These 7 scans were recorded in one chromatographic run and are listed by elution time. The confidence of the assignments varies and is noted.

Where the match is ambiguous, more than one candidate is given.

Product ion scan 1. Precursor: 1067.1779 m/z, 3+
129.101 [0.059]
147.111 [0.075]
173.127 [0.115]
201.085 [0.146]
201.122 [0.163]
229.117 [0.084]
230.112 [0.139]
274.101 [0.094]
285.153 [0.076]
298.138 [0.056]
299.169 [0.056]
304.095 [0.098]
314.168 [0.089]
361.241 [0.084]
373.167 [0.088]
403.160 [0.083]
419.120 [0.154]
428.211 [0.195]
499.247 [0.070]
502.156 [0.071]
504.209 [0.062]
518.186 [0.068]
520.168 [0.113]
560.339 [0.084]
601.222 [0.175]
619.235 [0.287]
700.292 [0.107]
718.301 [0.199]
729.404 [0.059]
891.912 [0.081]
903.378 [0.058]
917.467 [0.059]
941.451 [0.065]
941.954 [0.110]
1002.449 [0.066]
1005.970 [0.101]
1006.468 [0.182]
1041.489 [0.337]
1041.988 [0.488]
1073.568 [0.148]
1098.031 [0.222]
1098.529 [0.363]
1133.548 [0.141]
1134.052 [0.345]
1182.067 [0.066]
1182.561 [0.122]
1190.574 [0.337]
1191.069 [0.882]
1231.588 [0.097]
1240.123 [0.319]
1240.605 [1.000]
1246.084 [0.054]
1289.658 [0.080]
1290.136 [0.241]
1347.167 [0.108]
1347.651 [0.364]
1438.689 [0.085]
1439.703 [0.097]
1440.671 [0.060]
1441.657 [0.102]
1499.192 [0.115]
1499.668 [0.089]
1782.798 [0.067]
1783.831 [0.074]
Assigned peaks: {"147.111": "y1 +K", "361.241": "y3 +TI", "560.339": "y5 +AQ", "917.467": "y8 +PME", "1073.568": "y9 +R", "1438.689": "y12 +YSD", "1782.798": "y15 +QTD", "891.912": "y15++", "941.451": "y16++ +V", "1005.970": "y17++ +E", "1041.489": "y18++ +A", "1098.031": "y19++ +I", "1133.548": "y20++ +A", "1190.574": "y21++ +N", "1240.123": "y22++ +V", "1347.167": "y24++ +DV", "201.122": "b2 +VT", "373.167": "b4 +DG", "504.209": "b5 +M", "619.235": "b6 +D", "718.301": "b7 +V", "1002.449": "b10 +VNA", "129.101": "y1-H2O", "1182.067": "y21-NH3++", "1231.588": "y22-NH3++", "298.138": "b3-H2O", "601.222": "b6-H2O", "700.292": "b7-H2O", "173.127": "a2", "201.085": "int AE", "229.117": "int EV", "230.112": "int QT", "274.101": "int TDG", "285.153": "int VNA", "299.169": "int NAI", "304.095": "int DGM", "314.168": "int DVV", "403.160": "int GMDV", "419.120": "int DGMD", "428.211": "int DVVN", "941.954": "y16++ iso1", "1006.468": "y17++ iso1", "1041.988": "y18++ iso1", "1098.529": "y19++ iso1", "1134.052": "y20++ iso1", "1182.561": "y21-NH3++ iso1", "1191.069": "y21++ iso1", "1439.703": "y12 iso1"}
Best candidate: VTDGMDVVNAIAEVQTDYSDRPMEAQTIK with an M+3 precursor
Confidence in the match: 55%
Also possible: VTDGMDVVN(deam)AIAEVQTDYSDRPMEAQTIK with an M+2 precursor (45%)
Organism: Blautia producta
Observed mass: 3198.512 Da (M+3 peak)

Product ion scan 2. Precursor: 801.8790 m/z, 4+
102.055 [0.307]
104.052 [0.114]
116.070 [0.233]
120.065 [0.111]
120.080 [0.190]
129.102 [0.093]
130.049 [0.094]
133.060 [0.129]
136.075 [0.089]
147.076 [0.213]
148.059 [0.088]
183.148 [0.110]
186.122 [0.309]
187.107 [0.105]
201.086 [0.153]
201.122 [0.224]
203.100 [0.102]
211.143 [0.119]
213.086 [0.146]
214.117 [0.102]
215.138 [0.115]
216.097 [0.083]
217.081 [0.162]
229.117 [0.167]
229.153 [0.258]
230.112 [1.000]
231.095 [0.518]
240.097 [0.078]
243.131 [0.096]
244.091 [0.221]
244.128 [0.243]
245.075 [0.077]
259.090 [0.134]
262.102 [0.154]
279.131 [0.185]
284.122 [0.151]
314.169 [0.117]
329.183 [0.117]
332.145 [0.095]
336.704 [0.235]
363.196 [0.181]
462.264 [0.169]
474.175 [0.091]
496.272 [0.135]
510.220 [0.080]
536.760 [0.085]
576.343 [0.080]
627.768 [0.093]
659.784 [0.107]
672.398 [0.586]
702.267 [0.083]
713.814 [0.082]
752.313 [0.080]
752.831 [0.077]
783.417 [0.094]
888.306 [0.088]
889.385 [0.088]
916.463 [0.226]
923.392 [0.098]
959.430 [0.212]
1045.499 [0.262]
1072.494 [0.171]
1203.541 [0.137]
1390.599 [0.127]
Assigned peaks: {"363.196": "y3 +TSR", "462.264": "y4 +V", "672.398": "y6 +PL", "336.704": "y6++", "916.463": "y8 +DE", "1045.499": "y9 +E", "959.430": "b8", "1072.494": "b9 +L", "536.760": "b9++", "1203.541": "b10 +M", "659.784": "b11++ +D", "783.417": "y7-H2O", "102.055": "immonium E", "104.052": "immonium M", "136.075": "immonium Y"}
Best candidate: MIHPSYTELMDAINEEGNIEDEPLVTSR with an M+1 precursor
Confidence in the match: 85%
Mods: none
Theoretical neutral mass: 3202.4798 Da
Intensity explained: 28%
Bonds covered: 9 of 27
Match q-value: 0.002
Organism: Blautia producta
Observed mass: 3203.487 Da (M+1 peak)
Order not fixed by the main ion series: M1-E8, A12-I19, D21-E22, P23-L24, T26-R28

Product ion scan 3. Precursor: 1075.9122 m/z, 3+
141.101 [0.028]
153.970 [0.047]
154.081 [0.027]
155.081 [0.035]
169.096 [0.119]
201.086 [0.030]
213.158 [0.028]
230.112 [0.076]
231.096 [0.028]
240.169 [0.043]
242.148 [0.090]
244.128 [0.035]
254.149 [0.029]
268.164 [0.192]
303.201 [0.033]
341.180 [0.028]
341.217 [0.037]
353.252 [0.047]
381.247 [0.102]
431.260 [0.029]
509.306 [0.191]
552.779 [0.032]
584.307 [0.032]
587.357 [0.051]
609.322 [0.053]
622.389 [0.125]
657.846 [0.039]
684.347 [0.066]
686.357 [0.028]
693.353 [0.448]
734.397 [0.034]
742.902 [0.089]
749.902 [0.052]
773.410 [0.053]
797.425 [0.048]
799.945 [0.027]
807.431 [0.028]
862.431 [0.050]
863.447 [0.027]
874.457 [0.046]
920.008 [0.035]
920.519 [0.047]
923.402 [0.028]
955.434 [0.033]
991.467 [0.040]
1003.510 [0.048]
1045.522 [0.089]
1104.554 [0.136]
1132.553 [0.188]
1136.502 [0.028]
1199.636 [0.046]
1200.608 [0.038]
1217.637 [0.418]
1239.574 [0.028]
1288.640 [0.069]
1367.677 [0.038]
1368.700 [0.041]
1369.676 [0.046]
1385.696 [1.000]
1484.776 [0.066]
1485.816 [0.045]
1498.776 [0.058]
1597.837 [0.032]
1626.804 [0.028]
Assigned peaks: {"303.201": "y3 +GVK", "431.260": "y4 +Q", "587.357": "y6 +GV", "773.410": "y8 +GE", "874.457": "y9 +T", "1045.522": "y11 +GN", "1132.553": "y12 +S", "1288.640": "y14 +GV", "1385.696": "y15 +P", "693.353": "y15++", "1498.776": "y16 +I", "749.902": "y16++", "862.431": "b7", "991.467": "b8 +E", "1104.554": "b9 +L", "552.779": "b9++", "1217.637": "b10 +L", "609.322": "b10++", "657.846": "b11++ +P", "1484.776": "b13 +AV", "742.902": "b13++", "920.008": "b16++ +IQI", "1367.677": "y15-H2O", "684.347": "y15-H2O++", "1199.636": "b10-H2O", "1200.608": "b10-NH3", "1368.700": "b12-NH3", "141.101": "int PA-CO", "155.081": "int PG", "169.096": "int PA", "213.158": "int VI", "242.148": "int IQ", "244.128": "int DK", "254.149": "int PGV", "268.164": "int PAV", "341.180": "int PGVS", "341.217": "int VIQ", "381.247": "int LPAV", "509.306": "int PAVIQ", "622.389": "int PAVIQI"}
Best candidate: TIDKFQEELLPAVIQIPGVSGNTGEGVQGVK with an M+2 precursor
Confidence in the match: 95%
Mods: none
Theoretical neutral mass: 3222.7136 Da
Intensity explained: 83%
Bonds covered: 16 of 30
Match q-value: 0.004
Organism: Blautia producta
Observed mass: 3224.715 Da (M+2 peak)
Order not fixed by the main ion series: T1-E7, A12-V13, I14-Q15, G18-V19, G21-N22, G24-E25, G26-V27, G29-K31

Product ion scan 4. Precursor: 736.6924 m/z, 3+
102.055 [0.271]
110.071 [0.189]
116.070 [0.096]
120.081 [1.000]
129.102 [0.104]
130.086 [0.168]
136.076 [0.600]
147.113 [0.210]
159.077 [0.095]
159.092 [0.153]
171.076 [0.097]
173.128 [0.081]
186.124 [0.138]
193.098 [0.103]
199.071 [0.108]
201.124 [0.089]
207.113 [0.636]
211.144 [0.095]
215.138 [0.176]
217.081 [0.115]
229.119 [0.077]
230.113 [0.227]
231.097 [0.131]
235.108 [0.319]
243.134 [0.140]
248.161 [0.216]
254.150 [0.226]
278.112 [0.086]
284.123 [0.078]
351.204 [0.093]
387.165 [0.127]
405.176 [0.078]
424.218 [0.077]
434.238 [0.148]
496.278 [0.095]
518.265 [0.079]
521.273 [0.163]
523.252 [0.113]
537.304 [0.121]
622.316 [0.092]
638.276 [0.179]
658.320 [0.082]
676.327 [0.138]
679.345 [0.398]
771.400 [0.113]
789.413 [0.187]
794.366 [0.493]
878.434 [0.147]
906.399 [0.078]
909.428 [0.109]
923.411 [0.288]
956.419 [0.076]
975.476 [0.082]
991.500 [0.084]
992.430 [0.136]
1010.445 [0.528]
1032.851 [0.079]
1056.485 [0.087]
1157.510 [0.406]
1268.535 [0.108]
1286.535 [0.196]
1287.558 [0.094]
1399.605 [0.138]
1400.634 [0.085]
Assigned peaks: {"147.113": "y1 +K", "248.161": "y2 +T", "434.238": "y3 +W", "521.273": "y4 +S", "622.316": "y5 +T", "679.345": "y6 +G", "794.366": "y7 +D", "923.411": "y8 +E", "1010.445": "y9 +S", "1157.510": "y10 +F", "1286.535": "y11 +E", "235.108": "b2 +AY", "129.102": "y1-H2O", "130.086": "y1-NH3", "116.070": "y2-NH3++", "992.430": "y9-H2O", "1268.535": "y11-H2O", "405.176": "b4-H2O", "518.265": "b5-H2O", "676.327": "b7-H2O", "789.413": "b8-H2O", "207.113": "a2", "159.077": "int GT", "199.071": "int SE-H2O", "215.138": "int TI", "217.081": "int SE", "243.134": "int LE", "102.055": "immonium E", "120.081": "immonium F", "136.076": "immonium Y", "159.092": "immonium W"}
Best candidate: AYSTIGTILEFSEDGTSWTK with an M+2 precursor
Confidence in the match: 99%
Mods: none
Theoretical neutral mass: 2205.0477 Da
Intensity explained: 68%
Bonds covered: 12 of 19
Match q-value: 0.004
Organism: Blautia producta
Observed mass: 2207.055 Da (M+2 peak)
Order not fixed by the main ion series: A1-Y2, S3-L9

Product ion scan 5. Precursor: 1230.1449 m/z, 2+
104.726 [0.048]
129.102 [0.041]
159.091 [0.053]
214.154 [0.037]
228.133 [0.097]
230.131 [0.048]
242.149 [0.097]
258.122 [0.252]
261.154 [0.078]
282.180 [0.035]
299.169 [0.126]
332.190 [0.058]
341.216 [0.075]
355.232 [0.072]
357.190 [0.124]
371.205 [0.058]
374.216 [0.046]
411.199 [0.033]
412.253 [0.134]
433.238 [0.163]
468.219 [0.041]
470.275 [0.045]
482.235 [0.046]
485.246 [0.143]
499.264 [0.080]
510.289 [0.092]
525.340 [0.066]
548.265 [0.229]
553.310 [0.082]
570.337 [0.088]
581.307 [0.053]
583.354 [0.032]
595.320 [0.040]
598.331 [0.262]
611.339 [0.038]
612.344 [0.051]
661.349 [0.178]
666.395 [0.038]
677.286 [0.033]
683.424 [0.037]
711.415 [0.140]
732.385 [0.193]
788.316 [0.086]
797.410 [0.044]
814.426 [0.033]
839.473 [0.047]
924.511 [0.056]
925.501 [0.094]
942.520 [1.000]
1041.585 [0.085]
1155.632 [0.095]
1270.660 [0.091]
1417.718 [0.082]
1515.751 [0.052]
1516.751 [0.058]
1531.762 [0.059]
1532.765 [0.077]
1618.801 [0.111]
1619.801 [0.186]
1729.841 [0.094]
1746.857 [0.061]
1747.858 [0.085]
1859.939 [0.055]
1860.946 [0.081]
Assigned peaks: {"261.154": "y2 +NK", "332.190": "y3 +A", "433.238": "y4 +T", "548.265": "y5 +D", "661.349": "y6 +L", "732.385": "y7 +A", "942.520": "y9 +PL", "1041.585": "y10 +V", "1155.632": "y11 +N", "1270.660": "y12 +D", "1417.718": "y13 +F", "1531.762": "y14 +N", "1618.801": "y15 +S", "1746.857": "y16 +Q", "1859.939": "y17 +I", "258.122": "b2 +WA", "357.190": "b3 +V", "485.246": "b4 +Q", "598.331": "b5 +L", "711.415": "b6 +I", "839.473": "b7 +Q", "1515.751": "b13", "129.102": "y1-H2O", "924.511": "y9-H2O", "925.501": "y9-NH3", "1729.841": "y16-NH3", "468.219": "b4-NH3", "581.307": "b5-NH3", "230.131": "a2", "570.337": "a5", "683.424": "a6", "214.154": "int QL-CO", "228.133": "int VQ", "242.149": "int QL", "282.180": "int PLA", "299.169": "int AVQ", "341.216": "int VQL", "355.232": "int QLI", "412.253": "int AVQL", "510.289": "int PLALD", "611.339": "int PLALDT", "159.091": "immonium W", "612.344": "int PLALDT iso1", "1516.751": "b13 iso1", "1532.765": "y14 iso1", "1619.801": "y15 iso1", "1747.858": "y16 iso1", "1860.946": "y17 iso1"}
Best candidate: WAVQLIQSNFDNVPLALDTANK with an M+2 precursor
Confidence in the match: 99%
Mods: none
Theoretical neutral mass: 2456.2700 Da
Intensity explained: 87%
Bonds covered: 18 of 21
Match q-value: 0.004
Organism: Blautia producta
Observed mass: 2458.275 Da (M+2 peak)
Order not fixed by the main ion series: W1-A2, P14-L15, N21-K22

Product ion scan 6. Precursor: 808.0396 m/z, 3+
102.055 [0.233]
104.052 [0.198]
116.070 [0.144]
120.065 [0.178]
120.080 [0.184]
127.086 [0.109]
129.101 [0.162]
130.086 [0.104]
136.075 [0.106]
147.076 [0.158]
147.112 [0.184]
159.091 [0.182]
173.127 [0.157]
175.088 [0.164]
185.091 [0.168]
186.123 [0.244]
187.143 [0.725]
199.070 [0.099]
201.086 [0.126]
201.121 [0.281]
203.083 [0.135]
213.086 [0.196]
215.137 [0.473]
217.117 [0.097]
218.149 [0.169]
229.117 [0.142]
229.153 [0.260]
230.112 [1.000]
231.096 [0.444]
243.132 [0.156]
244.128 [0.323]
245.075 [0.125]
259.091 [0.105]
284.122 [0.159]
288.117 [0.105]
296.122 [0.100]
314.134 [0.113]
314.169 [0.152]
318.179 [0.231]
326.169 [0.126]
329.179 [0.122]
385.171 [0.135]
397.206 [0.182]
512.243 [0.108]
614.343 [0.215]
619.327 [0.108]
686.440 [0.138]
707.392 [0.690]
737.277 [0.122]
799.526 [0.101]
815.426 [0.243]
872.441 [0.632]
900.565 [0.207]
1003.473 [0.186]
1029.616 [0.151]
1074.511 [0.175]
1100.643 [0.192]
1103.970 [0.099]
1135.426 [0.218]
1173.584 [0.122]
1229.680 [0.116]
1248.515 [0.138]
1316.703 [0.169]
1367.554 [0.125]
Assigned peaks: {"147.112": "y1 +K", "218.149": "y2 +A", "614.343": "y6", "815.426": "y9 +GGS", "872.441": "y10 +G", "1003.473": "y11 +M", "1074.511": "y12 +A", "1173.584": "y13 +V", "203.083": "b2 +AM", "737.277": "b6", "1135.426": "b9 +PDW", "1248.515": "b10 +I", "129.101": "y1-H2O", "130.086": "y1-NH3", "201.121": "y2-NH3", "175.088": "a2", "326.169": "int PID", "397.206": "int PIDA", "512.243": "int PDWI", "102.055": "immonium E", "104.052": "immonium M", "120.080": "immonium F", "159.091": "immonium W"}
Best candidate: AMEEFEPDWIVAMGGGSPIDAAK with an M+1 precursor
Confidence in the match: 99%
Mods: none
Theoretical neutral mass: 2420.1028 Da
Intensity explained: 34%
Bonds covered: 11 of 22
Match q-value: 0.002
Organism: Blautia producta
Observed mass: 2421.097 Da (M+1 peak)
Order not fixed by the main ion series: A1-M2, E3-E6, P7-W9, G15-S17, P18-A21

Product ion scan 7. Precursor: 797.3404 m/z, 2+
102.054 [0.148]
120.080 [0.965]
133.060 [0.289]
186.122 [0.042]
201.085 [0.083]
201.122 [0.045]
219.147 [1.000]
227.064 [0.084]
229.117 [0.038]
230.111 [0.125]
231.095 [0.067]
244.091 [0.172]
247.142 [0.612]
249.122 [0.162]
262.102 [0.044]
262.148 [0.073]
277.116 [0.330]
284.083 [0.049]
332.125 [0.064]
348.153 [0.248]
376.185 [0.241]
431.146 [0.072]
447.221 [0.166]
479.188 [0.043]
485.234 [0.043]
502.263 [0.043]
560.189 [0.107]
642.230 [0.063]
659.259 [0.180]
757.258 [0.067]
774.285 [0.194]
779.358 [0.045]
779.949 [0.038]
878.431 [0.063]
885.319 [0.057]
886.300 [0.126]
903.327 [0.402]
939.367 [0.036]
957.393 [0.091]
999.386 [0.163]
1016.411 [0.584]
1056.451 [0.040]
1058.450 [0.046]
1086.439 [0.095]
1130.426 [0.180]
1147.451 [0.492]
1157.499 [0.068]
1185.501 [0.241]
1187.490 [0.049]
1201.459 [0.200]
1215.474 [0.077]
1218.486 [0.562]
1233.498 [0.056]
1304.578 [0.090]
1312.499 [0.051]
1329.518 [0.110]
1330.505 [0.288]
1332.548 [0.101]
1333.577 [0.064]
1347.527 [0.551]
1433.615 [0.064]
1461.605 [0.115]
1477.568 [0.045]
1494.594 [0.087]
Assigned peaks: {"133.060": "y1 +N", "262.102": "y2 +E", "560.189": "y4 +E(na)F", "659.259": "y5 +V", "774.285": "y6 +D", "903.327": "y7 +E", "1016.411": "y8 +L", "1147.451": "y9 +M", "1218.486": "y10 +A", "1347.527": "y11 +E", "1494.594": "y12 +F", "247.142": "b2 +VF", "376.185": "b3 +E", "447.221": "b4 +A", "1185.501": "b10", "1461.605": "b12 +FE", "244.091": "y2-H2O", "642.230": "y5-NH3", "757.258": "y6-NH3", "885.319": "y7-H2O", "886.300": "y7-NH3", "999.386": "y8-NH3", "1130.426": "y9-NH3", "1201.459": "y10-NH3", "1329.518": "y11-H2O", "1330.505": "y11-NH3", "1477.568": "y12-NH3", "219.147": "a2", "1157.499": "a10", "1433.615": "a12", "201.085": "int EA", "249.122": "int FE-CO", "277.116": "int FE", "332.125": "int EAM", "348.153": "int FEA", "102.054": "immonium E", "120.080": "immonium F"}
Best candidate: VFEAMLEDVEFEN, carrying a sodium ion in place of a proton (+21.982 Da) at an undetermined site
Confidence in the match: 90%
Organism: Blautia producta
Observed mass: 1592.666 Da

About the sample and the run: Source species: Blautia producta ATCC 27340 = DSM 2950. Cells were lysed by freeze-thaw in guanidine buffer. Large proteins were depleted by ACN precipitation with NaCl/TFA (acidic) or TEAB (basic). Samples were trypsin-digested for bottom-up C18 nanoLC-MS/MS (Q Exactive Plus, DDA HCD) or run intact by top-down C4 LC-FAIMS-MS/MS (Orbitrap Fusion Lumos). The proteins were cleaved with trypsin. Fragmented using HCD.